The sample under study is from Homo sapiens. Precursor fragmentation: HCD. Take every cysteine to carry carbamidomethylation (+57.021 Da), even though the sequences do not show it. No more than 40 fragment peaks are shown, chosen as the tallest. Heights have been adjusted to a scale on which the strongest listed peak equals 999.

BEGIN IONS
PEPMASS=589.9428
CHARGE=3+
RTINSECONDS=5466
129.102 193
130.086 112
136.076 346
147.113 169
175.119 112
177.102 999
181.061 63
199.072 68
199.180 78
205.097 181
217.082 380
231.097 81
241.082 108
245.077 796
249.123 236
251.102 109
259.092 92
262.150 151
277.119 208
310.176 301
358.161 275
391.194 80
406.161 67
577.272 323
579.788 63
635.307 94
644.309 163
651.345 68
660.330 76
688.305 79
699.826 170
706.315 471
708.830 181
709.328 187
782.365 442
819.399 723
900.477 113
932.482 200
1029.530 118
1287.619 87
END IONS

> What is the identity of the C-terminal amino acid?
K, lysine.

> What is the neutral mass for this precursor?
Taking the proton mass 1.00728 off the m/z and then multiplying by 3 gives 1766.807 Da.

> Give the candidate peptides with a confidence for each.
GFFEEEEGKEYIYK 99%

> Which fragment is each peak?
129.10 y1-H2O; 130.09 y1-NH3; 136.08 Imm-Y; 147.11 y1; 177.10 a2; 205.10 b2; 231.10 internal EE-CO; 241.08 internal EE-H2O; 249.12 internal FE-CO; 259.09 internal EE; 277.12 internal FE; 310.18 y2; 406.16 internal FEE; 579.79 y9^2; 635.31 y10-H2O^2; 644.31 y10^2; 699.83 y11-H2O^2; 708.83 y11^2; 709.33 y11^2 M+1; 782.37 y12^2; 900.48 y7; 1029.53 y8; 1287.62 y10